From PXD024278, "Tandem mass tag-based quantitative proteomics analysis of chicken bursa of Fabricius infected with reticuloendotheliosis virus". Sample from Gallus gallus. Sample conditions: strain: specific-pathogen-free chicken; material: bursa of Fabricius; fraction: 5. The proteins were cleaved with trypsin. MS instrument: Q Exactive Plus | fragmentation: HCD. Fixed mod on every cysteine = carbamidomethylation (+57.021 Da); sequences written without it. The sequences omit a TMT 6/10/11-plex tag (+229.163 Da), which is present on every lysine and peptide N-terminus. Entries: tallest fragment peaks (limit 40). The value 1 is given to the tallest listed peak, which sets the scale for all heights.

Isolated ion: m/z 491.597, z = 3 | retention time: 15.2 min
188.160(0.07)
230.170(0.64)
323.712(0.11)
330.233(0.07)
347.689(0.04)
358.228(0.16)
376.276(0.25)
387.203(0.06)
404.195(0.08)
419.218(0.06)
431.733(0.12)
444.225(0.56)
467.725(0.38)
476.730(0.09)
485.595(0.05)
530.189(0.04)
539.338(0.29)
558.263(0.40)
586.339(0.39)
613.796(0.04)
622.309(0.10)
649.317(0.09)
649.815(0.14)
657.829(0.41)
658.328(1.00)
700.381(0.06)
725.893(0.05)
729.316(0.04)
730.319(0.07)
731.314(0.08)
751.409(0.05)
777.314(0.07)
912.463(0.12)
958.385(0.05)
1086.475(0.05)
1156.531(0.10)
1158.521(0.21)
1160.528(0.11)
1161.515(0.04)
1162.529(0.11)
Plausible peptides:
- QIDNPDYK plus a sodium ion in place of a proton (+21.982 Da), site not determined (90%)
Ion assignments:
tag ion: 230.170
a1: 330.233
b1: 358.228
y1: 376.276
y4(2+): 387.203
y5(2+): 444.225
precursor-18(3+): 485.595
y2: 539.338
b3: 586.339
b4: 700.381